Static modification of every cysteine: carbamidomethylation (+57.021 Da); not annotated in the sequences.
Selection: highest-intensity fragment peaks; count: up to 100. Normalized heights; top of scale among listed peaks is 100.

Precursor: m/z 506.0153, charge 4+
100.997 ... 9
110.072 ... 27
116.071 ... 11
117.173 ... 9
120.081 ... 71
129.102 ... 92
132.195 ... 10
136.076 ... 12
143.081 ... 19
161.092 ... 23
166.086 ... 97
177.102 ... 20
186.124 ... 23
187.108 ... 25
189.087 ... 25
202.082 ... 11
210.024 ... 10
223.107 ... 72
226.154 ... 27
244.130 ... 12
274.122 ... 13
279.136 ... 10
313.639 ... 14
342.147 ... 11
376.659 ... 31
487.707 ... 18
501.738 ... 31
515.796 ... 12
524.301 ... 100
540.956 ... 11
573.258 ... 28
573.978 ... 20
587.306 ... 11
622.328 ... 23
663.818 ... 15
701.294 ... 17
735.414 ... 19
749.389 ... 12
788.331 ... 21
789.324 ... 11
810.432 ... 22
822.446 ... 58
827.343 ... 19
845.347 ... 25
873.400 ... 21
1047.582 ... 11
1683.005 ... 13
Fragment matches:
y1 +F 166.086
y5 622.328
y6 +I 735.414
y7 +S 822.446
y9 +PK 1047.582
y9 2+ 524.301
y14 2+ 810.432
b2 +TS 189.087
y9-NH3 2+ 515.796
a2 161.092
imm F 120.081
Peptide candidates:
#1 TSNVTNKNDPKSINSRVF - very likely, 90%
Molecular formula: C85H141N27O30 | Cleavages seen: 7 of 17 | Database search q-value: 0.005 | Protein match: RNA-binding Raly-like protein (RALYL, Q86SE5) | Location: 7-24 | Peptide ends: one end was not made by the enzyme

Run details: Sampled organism(s): Homo sapiens. Sample details: material: prefrontal cortex, sarkosyl-insoluble filament extract; clinical group: FTLD-TDP type C; extract: sarkosyl-insoluble, chymotrypsin digest; fraction: 5. The protease used was chymotrypsin. MS/MS on Q Exactive Plus, fragmentation by HCD.